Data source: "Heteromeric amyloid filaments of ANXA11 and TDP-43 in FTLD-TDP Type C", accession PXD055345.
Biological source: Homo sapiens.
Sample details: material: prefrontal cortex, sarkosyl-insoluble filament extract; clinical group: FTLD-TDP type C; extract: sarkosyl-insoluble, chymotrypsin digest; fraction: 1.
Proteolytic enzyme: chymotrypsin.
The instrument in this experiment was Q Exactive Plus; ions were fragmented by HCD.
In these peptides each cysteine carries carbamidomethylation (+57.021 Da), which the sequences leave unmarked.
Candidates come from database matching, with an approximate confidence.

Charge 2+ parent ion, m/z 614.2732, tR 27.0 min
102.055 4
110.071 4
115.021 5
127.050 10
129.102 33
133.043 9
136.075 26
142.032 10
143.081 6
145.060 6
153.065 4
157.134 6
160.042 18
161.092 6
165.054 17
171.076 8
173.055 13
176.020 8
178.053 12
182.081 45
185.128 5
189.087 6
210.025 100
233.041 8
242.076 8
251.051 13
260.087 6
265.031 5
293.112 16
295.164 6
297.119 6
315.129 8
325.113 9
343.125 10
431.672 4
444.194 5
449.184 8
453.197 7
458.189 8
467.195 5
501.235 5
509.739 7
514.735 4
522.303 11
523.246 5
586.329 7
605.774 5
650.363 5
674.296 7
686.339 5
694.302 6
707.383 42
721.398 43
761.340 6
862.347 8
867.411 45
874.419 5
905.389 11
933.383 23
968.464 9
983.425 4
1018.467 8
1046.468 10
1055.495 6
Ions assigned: [(133.04, "immonium C(cam)"), (136.08, "immonium Y"), (145.06, "a2"), (173.06, "b2"), (182.08, "y1"), (242.08, "b3-H2O"), (260.09, "b3"), (295.16, "y2"), (343.13, "b4-H2O"), (458.19, "b9-H2O++"), (467.20, "b9++"), (514.74, "b10-H2O++"), (522.30, "y4"), (650.36, "y5"), (707.38, "y6"), (862.35, "b8"), (867.41, "y7"), (905.39, "a9"), (933.38, "b9"), (968.46, "y8"), (1018.47, "a10"), (1046.47, "b10"), (1055.50, "y9")]
Peptide candidates:
  GDSTCGQRAIY - high, 99%
Modified residues: only the fixed ones
Formula: C49H78N16O19S
Calculated mass: 1226.5350 Da
Error: -2.6 ppm
Share of listed intensity explained: 42%
Bonds covered: 9 of 10
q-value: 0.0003
Protein match: Sterol carrier protein 2 (SCP2, P22307)
Location: 67-77
Observed mass: 1226.532 Da
Order not fixed by the main ion series: G1-D2